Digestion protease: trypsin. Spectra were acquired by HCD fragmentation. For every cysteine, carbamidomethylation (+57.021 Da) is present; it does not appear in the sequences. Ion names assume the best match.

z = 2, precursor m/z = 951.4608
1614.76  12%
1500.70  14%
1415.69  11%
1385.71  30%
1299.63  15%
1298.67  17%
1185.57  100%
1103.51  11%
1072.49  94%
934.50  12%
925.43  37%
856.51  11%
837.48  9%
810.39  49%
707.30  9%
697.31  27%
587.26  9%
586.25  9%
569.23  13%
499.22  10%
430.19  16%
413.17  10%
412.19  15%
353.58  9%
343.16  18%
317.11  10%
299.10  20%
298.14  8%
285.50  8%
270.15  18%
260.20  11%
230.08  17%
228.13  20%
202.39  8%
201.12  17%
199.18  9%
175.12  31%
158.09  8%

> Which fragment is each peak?
158.09 y1-NH3
175.12 y1
201.12 int(SI)
228.13 int(IN)
230.08 int(ND)
270.15 b3-H2O
299.10 int(NDS-H2O)
317.11 int(NDS)
343.16 int(IND)
430.19 int(SIND)
499.22 b5-H2O
586.25 b6-H2O
697.31 y5
810.39 y6
925.43 y7
1072.49 y8
1185.57 y9
1298.67 y10
1385.71 y11
1500.70 y12
1614.76 y13

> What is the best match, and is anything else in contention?
SSINDSIIFDLNYMNR
Conf.: firm, 99%
Other candidates: none in contention

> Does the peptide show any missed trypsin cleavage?
Count: 0.

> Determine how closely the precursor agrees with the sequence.
The expected m/z is 951.4567, making the error +4.3 ppm.